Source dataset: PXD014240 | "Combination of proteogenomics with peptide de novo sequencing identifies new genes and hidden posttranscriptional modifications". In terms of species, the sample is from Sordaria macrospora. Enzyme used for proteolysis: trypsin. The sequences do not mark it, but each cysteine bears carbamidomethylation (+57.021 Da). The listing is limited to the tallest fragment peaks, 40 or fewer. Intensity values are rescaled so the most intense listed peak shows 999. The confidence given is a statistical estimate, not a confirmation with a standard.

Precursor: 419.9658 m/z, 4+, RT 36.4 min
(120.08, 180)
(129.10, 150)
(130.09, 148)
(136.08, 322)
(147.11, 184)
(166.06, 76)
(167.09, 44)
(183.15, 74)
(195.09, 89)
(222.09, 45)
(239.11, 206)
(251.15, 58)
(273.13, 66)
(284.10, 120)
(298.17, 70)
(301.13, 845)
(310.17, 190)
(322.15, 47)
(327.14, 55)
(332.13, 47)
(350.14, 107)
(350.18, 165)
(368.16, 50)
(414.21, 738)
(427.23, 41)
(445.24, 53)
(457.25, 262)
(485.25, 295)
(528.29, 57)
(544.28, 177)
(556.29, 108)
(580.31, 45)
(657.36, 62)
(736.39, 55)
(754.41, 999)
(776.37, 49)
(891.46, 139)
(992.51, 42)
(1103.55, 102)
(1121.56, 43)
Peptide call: YHLAAETHPLSFYK
Conf.: very strong
PTMs: none | Monoisotopic mass: 1675.8358 Da | Explained intensity: 86% | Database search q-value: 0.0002 | Protein: PWWP domain-containing protein (SMACR_04341, A0A8S9A1I4) | Location: 278-291
Peak annotations:
| m/z | ion |
|---|---|
| 147.11 | y1 |
| 310.17 | y2 |
| 457.25 | y3 |
| 544.28 | y4 |
| 657.36 | y5 |
| 754.41 | y6 |
| 891.46 | y7 |
| 992.51 | y8 |
| 1121.56 | y9 |
| 301.13 | b2 |
| 414.21 | b3 |
| 485.25 | b4 |
| 556.29 | b5 |
| 129.10 | y1-H2O |
| 130.09 | y1-NH3 |
| 1103.55 | y9-H2O |
| 273.13 | a2 |
| 528.29 | a5 |
| 239.11 | internal TH |
| 251.15 | internal HL |
| 298.17 | internal PLS |
| 350.14 | internal ETH-H2O |
| 368.16 | internal ETH |
| 445.24 | internal PLSF |
| 120.08 | imm. F |
| 136.08 | imm. Y |